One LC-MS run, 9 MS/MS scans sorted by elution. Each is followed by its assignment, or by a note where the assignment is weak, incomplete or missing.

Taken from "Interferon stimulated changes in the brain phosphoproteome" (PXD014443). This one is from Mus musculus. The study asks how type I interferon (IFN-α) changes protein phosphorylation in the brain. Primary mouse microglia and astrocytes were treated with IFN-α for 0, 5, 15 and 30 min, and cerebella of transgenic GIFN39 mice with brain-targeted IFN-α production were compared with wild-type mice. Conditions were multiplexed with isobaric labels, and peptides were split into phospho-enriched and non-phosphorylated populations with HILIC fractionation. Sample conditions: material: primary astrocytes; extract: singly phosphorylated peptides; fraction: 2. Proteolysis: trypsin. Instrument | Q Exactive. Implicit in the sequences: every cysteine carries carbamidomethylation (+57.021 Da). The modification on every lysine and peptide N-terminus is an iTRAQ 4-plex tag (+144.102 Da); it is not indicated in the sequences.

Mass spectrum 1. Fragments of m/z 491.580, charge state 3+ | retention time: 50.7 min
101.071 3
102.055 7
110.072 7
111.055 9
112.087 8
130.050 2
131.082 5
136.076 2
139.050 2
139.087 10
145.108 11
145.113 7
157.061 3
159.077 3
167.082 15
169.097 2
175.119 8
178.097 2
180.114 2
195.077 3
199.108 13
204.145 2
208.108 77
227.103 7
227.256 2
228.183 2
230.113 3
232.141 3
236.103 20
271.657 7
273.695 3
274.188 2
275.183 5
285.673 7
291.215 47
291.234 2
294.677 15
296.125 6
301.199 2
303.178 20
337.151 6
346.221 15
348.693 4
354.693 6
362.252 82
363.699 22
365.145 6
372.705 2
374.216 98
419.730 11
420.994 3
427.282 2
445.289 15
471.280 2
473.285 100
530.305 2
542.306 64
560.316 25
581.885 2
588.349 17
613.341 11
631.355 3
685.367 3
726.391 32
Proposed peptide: SAAVSASS(+79.97)PEAK, probability 0.75 or SAAVSAS(+79.97)SPEAK, probability 0.20
Marked peaks (best match):
y1 291.215
y2 362.252
y4 588.349
y4 2+ 294.677
b1 232.141
b2 303.178
b3 374.216
b4 473.285
b5 560.316
b6 631.355
y1-NH3 274.188
y4-H2O 2+ 285.673
y6-H3PO4 2+ 372.705
b5-H2O 542.306
b6-H2O 613.341
a1 204.145
a2 275.183
a3 346.221
a4 445.289
internal-SA-CO 131.082
internal-SA 159.077
internal-PE-CO 199.108
internal-PE 227.103
Imm-E 102.055
intact tag 145.108

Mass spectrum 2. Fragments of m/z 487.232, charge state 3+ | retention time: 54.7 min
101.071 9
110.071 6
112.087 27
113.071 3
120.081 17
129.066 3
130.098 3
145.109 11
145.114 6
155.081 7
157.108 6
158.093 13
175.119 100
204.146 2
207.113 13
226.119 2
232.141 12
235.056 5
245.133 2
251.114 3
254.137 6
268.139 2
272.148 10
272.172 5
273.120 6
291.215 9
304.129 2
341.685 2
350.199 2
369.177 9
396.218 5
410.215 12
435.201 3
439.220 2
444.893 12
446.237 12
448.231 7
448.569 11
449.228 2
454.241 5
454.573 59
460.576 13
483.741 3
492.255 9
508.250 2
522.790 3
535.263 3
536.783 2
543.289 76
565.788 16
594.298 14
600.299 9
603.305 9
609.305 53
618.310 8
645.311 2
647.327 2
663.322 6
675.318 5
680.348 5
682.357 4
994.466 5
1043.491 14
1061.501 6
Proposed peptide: SFS(+79.97)SQRPGVDR, probability 0.70 or SFSS(+79.97)QRPGVDR, probability 0.25
Marked peaks (best match):
y1 175.119
y4 446.237
y5 543.289
y5 2+ 272.148
y6 2+ 350.199
b1 232.141
y1-H2O 157.108
y1-NH3 158.093
y2-NH3 273.120
y6-NH3 2+ 341.685
y8-NH3 2+ 449.228
y9-H3PO4 2+ 492.255
y10-H3PO4 2+ 565.788
b3-H3PO4 448.231
b4-H3PO4 535.263
b5-H3PO4 663.322
b6-H3PO4 2+ 410.215
b9-H3PO4 2+ 536.783
b10-H3PO4 2+ 594.298
a1 204.146
precursor-H3PO4 3+ 454.573
internal-PG 155.081
internal-PGVD 369.177
Imm-Q 101.071
Imm-R-NH3 112.087
Imm-F 120.081
intact tag 145.109

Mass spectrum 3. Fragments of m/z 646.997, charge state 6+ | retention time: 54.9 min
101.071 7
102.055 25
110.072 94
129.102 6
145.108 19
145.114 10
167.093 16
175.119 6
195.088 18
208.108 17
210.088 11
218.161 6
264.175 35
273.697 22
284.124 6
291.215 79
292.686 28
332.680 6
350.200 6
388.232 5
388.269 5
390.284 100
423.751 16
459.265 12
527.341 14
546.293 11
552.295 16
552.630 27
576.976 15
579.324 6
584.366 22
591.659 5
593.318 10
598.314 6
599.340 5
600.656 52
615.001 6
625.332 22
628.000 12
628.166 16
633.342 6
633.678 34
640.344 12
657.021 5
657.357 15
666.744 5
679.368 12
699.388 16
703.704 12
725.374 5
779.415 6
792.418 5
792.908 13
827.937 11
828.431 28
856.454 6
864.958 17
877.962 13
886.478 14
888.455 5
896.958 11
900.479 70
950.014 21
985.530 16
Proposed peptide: TAAKGEATAERPGEAAVASS(+79.97)PSKANGQENGHVK, probability 0.60 or TAAKGEATAERPGEAAVASSPS(+79.97)KANGQENGHVK, probability 0.15 or TAAKGEATAERPGEAAVAS(+79.97)SPSKANGQENGHVK, probability 0.15
Marked peaks (best match):
y1 291.215
y2 390.284
y3 527.341
y3 2+ 264.175
y4 584.366
y4 2+ 292.686
b3 388.232
b6 2+ 423.751
b7 2+ 459.265
b15 2+ 864.958
b15 3+ 576.976
b16 2+ 900.479
b16 3+ 600.656
b17 2+ 950.014
b17 3+ 633.678
b18 2+ 985.530
b18 3+ 657.357
b11-NH3 2+ 679.368
b15-NH3 2+ 856.454
a1 218.161
internal-GH-CO 167.093
internal-GH 195.088
internal-PGE 284.124
internal-PSKANG 699.388
Imm-Q 101.071
Imm-E 102.055
Imm-H 110.072
intact tag 145.108

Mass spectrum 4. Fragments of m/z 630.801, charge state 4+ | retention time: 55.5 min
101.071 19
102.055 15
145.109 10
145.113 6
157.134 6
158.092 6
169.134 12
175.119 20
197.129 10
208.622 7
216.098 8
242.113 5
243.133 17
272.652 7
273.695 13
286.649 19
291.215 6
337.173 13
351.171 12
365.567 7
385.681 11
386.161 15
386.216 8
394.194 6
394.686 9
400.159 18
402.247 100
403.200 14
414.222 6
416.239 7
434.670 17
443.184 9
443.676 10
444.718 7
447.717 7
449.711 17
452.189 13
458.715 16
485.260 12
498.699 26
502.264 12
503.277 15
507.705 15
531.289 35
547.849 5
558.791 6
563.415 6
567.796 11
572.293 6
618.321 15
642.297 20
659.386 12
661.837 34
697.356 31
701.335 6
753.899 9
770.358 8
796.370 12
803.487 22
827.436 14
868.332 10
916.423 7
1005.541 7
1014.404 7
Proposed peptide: RDS(+79.97)SESQLASTESDKPTTGR, probability 0.90 or RDSS(+79.97)ESQLASTESDKPTTGR, probability 0.05
Mods: phosphorylation on S3
Marked peaks (best match):
y1 175.119
y5 531.289
y6 803.487
y6 2+ 402.247
y8 1005.541
y8 2+ 503.277
y9 2+ 567.796
y10 2+ 618.321
y11 2+ 661.837
y12 2+ 697.356
y13 2+ 753.899
b2 416.239
b2 2+ 208.622
b5 2+ 400.159
b6 2+ 443.676
b7 1014.404
b7 2+ 507.705
y1-NH3 158.092
y9-H2O 2+ 558.791
b3-H3PO4 485.260
b3-H3PO4 2+ 243.133
b4-H3PO4 572.293
b4-H3PO4 2+ 286.649
b5-H3PO4 701.335
b5-H3PO4 2+ 351.171
b6-H2O 868.332
b6-H3PO4 2+ 394.686
b6-H2O 2+ 434.670
b7-H3PO4 916.423
b7-H3PO4 2+ 458.715
b7-H2O 2+ 498.699
internal-SQ 216.098
Imm-Q 101.071
Imm-E 102.055
intact tag 145.109

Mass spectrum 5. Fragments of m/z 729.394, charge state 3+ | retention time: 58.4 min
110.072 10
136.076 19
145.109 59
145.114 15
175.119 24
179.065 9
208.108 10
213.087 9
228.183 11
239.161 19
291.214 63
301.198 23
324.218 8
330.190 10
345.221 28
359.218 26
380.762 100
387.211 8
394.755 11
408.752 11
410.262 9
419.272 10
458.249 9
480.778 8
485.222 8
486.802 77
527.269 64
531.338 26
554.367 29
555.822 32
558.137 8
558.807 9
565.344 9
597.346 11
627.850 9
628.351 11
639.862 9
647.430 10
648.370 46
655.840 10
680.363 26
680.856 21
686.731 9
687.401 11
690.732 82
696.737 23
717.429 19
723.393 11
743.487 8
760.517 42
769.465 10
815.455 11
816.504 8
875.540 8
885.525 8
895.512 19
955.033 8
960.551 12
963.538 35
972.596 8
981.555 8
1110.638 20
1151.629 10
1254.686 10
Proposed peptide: HKYVSGSS(+79.97)PDLVTRK, probability 0.90 or HKYVSGS(+79.97)SPDLVTRK, probability 0.10
Mods: phosphorylation on S8
Marked peaks (best match):
y1 291.214
y4 647.430
y4 2+ 324.218
y5 760.517
y5 2+ 380.762
y6 875.540
y7 972.596
y7 2+ 486.802
b2 554.367
b3 717.429
b3 2+ 359.218
b4 816.504
b4 2+ 408.752
b6 960.551
b6 2+ 480.778
y3-NH3 531.338
y5-NH3 743.487
b5-H2O 885.525
b8-H3PO4 2+ 558.807
precursor-H3PO4 3+ 696.737
precursor-H2O 3+ 723.393
internal-PD 213.087
Imm-H 110.072
Imm-Y 136.076
intact tag 145.109

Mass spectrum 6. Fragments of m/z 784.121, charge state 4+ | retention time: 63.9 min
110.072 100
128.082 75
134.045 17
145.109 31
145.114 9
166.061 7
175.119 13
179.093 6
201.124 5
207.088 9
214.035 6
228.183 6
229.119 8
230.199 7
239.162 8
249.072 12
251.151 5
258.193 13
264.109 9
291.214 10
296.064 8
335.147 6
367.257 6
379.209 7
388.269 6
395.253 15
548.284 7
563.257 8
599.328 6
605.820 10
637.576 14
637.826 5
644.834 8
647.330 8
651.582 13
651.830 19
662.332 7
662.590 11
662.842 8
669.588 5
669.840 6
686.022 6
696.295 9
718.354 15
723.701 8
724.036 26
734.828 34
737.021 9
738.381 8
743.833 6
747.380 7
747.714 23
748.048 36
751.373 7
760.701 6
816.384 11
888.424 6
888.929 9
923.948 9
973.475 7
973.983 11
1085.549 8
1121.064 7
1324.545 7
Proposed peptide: LHPESKDDKHGSYENAVHS(+79.97)GALDD, probability 0.90
Mods: phosphorylation on S19
Marked peaks:
y1 134.045
y2 249.072
b1 258.193
b2 395.253
b8 2+ 605.820
b14 3+ 686.022
b15 2+ 1085.549
b15 3+ 724.036
b16 2+ 1121.064
b16 3+ 747.714
y7-H3PO4 696.295
a1 230.199
a2 367.257
internal-S(+79.97)GA 296.064
internal-PESKDD 816.384
Imm-H 110.072
intact tag 145.109
b16 3+ isotope 748.048

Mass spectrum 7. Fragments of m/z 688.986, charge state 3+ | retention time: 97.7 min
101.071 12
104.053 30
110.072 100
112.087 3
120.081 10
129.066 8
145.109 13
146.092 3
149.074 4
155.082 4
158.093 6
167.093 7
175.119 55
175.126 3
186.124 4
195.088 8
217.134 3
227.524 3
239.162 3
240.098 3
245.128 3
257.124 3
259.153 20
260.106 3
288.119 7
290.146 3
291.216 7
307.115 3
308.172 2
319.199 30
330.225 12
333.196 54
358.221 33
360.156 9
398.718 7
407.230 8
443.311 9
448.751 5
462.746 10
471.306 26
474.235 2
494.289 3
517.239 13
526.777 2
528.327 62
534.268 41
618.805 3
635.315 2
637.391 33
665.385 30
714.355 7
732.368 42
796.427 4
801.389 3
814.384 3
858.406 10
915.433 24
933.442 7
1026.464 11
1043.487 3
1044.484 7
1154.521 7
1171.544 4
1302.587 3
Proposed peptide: NVLGHMQQGGS(+79.97)PTPFDR, probability 0.99
Mods: phosphorylation on S11
Marked peaks:
y1 175.119
y2 290.146
y4 534.268
y5 635.315
y6 732.368
b1 259.153
b2 358.221
b3 471.306
b4 528.327
b5 665.385
b5 2+ 333.196
b6 796.427
b6 2+ 398.718
b7 2+ 462.746
b8 2+ 526.777
y1-NH3 158.093
y4-NH3 517.239
y6-H2O 714.355
y7-H3PO4 801.389
y8-H3PO4 858.406
y9-H3PO4 915.433
y10-H3PO4 1043.487
y11-H3PO4 1171.544
y12-H3PO4 1302.587
a2 330.225
a3 443.311
a5 637.391
internal-GH-CO 167.093
internal-GH 195.088
internal-PF-CO 217.134
internal-PF 245.128
internal-QQ 257.124
internal-MQ 260.106
internal-LGH 308.172
internal-PFD 360.156
Imm-Q 101.071
Imm-M 104.053
Imm-H 110.072
Imm-R-NH3 112.087
Imm-F 120.081
intact tag 145.109

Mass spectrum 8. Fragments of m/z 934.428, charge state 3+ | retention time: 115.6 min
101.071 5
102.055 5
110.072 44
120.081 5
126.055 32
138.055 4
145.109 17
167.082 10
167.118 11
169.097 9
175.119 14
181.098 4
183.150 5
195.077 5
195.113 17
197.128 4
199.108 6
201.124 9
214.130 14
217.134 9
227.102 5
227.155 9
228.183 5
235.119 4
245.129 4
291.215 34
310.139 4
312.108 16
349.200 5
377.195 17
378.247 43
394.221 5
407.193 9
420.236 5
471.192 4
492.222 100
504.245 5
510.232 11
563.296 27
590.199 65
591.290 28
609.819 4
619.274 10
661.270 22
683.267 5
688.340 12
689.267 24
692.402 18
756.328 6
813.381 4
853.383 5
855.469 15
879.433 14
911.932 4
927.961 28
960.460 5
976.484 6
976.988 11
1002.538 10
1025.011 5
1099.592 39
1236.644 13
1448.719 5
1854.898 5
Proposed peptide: S(+79.97)YDVPPPPM(+15.99)EPDHPFYSNISK, probability 0.99
Mods: phosphorylation on S1 and oxidation on M9
Marked peaks:
y1 291.215
y2 378.247
y5 692.402
y6 855.469
y7 1002.538
y8 1099.592
y9 1236.644
y11 1448.719
b1 312.108
b3 590.199
b4 689.267
y9-H2O 2+ 609.819
b2-H3PO4 377.195
b3-H3PO4 492.222
b4-H3PO4 591.290
b5-H3PO4 688.340
a4 661.270
internal-PP-CO 167.118
internal-PP 195.113
internal-VP 197.128
internal-EP-CO 199.108
internal-IS 201.124
internal-PF-CO 217.134
internal-EP 227.102
internal-HP 235.119
internal-PF 245.129
internal-PPM(+15.99)E 471.192
internal-PPM(+15.99)EPD 683.267
Imm-E 102.055
Imm-H 110.072
Imm-F 120.081
intact tag 145.109

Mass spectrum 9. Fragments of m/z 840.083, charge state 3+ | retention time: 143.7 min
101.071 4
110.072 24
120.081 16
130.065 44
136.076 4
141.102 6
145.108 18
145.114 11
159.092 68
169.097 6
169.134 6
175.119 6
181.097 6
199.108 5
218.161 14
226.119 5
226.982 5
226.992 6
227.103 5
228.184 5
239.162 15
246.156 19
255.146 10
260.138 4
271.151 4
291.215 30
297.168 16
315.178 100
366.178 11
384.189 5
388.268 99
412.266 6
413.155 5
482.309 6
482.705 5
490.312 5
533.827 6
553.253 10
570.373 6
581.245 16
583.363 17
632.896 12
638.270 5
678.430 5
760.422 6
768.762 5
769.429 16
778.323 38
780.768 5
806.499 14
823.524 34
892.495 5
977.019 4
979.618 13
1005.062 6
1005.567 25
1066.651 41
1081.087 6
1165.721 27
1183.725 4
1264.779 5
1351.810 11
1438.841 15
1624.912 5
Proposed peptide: TS(+79.97)PAGGTWSSVVSGVPRLS(+79.97)PK, probability 0.99
Mods: phosphorylation on S2 and phosphorylation on S19
Marked peaks:
y1 291.215
y2 388.268
b1 246.156
b2 413.155
b4 581.245
b5 638.270
y4-H3PO4 570.373
y6-H3PO4 823.524
y6-H3PO4 2+ 412.266
y8-H3PO4 979.618
y8-H3PO4 2+ 490.312
y9-H3PO4 1066.651
y9-H3PO4 2+ 533.827
y10-H3PO4 1165.721
y10-H3PO4 2+ 583.363
y11-H3PO4 1264.779
y11-H3PO4 2+ 632.896
y12-H3PO4 1351.810
y13-H3PO4 1438.841
b2-H3PO4 315.178
b7-H2O 778.323
a1 218.161
a4 553.253
internal-PA-CO 141.102
internal-PA 169.097
internal-PAG 226.119
internal-PAGGT 384.189
Imm-W 159.092
intact tag 145.108